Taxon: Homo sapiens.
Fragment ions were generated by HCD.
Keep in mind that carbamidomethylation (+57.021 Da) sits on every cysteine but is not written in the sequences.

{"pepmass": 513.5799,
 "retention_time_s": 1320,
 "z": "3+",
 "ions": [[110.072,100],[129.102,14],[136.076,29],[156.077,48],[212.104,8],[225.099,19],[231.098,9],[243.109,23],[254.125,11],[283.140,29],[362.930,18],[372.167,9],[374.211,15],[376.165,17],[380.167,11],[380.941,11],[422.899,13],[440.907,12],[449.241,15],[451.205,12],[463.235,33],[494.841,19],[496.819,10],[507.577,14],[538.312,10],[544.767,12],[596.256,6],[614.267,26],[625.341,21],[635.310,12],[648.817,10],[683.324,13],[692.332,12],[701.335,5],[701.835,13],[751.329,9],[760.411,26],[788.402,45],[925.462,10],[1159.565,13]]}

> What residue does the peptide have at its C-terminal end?
H, histidine.

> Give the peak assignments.
156.077 y1; 243.109 y2; 380.167 y3; 451.205 y4; 614.267 y5; 751.329 y6; 376.165 y6++; 538.312 b5; 625.341 b6; 788.402 b7; 925.462 b8; 463.235 b8++; 544.767 b9++; 1159.565 b10; 648.817 b11++; 692.332 b12++; 225.099 y2-H2O; 596.256 y5-H2O; 254.125 b2-NH3; 683.324 b12-H2O++; 760.411 a7; 507.577 parent-H2O+++; 372.167 int(HYA); 110.072 imm. H; 136.076 imm. Y

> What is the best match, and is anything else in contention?
NRPGLSYHYAHSH
Reliability: very strong

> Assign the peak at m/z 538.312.
That peak, m/z 538.312, is b5: the first 5 residues (NRPGL), charge 1+.

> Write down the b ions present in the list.
b5, b6, b7, b8, b9, b10, b11 and b12.

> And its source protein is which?
Zinc finger protein ubi-d4 (DPF2, Q92785), residues 220 to 232.